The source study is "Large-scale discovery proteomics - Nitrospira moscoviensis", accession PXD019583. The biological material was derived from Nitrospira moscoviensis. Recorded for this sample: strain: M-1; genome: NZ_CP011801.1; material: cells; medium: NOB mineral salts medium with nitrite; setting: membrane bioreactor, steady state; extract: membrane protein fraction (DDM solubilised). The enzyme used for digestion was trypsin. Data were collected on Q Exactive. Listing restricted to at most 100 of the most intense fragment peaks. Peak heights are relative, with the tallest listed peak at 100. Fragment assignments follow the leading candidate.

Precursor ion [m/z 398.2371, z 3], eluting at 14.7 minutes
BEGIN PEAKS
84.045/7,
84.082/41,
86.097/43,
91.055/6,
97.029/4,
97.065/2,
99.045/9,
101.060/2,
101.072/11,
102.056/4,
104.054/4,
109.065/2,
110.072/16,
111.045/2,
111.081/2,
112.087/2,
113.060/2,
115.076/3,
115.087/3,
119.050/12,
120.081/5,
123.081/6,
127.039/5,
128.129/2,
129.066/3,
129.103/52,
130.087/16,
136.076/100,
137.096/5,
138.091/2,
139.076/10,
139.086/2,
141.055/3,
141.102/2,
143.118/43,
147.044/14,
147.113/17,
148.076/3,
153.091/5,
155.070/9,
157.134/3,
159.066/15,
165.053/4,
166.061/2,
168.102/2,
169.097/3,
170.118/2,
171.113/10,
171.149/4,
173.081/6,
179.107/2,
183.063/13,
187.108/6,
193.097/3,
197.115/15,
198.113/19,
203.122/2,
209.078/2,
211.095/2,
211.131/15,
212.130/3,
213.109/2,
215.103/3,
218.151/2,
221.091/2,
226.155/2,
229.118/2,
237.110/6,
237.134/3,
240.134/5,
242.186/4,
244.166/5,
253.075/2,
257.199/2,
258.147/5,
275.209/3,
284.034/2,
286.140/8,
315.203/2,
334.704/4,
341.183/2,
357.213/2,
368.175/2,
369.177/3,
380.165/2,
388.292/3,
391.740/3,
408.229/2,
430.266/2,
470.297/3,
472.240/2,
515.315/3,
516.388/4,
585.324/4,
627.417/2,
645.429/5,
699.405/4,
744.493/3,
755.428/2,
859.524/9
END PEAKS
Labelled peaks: {"147.113": "y1 +K", "275.209": "y2 +K", "388.292": "y3 +L", "516.388": "y4 +K", "645.429": "y5 +E", "744.493": "y6 +V", "859.524": "y7 +D", "430.266": "y7++", "515.315": "y9++ +GI", "221.091": "b2 +YG", "129.103": "y1-H2O", "130.087": "y1-NH3", "257.199": "y2-H2O", "627.417": "y5-H2O", "193.097": "a2", "286.140": "internal GID", "357.213": "internal VEK", "470.297": "internal VEKL", "472.240": "internal DVEK", "84.045": "imm. E-H2O", "84.082": "imm. K-NH3", "86.097": "imm. L/I", "102.056": "imm. E", "136.076": "imm. Y"}
Best candidate: YGIDVEKLKK, near certain, 99%
Modified residues: none
Elemental formula: C55H93N13O16
Theoretical neutral mass: 1191.6863 Da
Precursor mass error: +2.6 ppm
Intensity explained: 45%
Backbone bonds with an ion: 9 of 9
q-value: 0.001
Taxon: Nitrospira moscoviensis
Precursor neutral mass: 1191.689 Da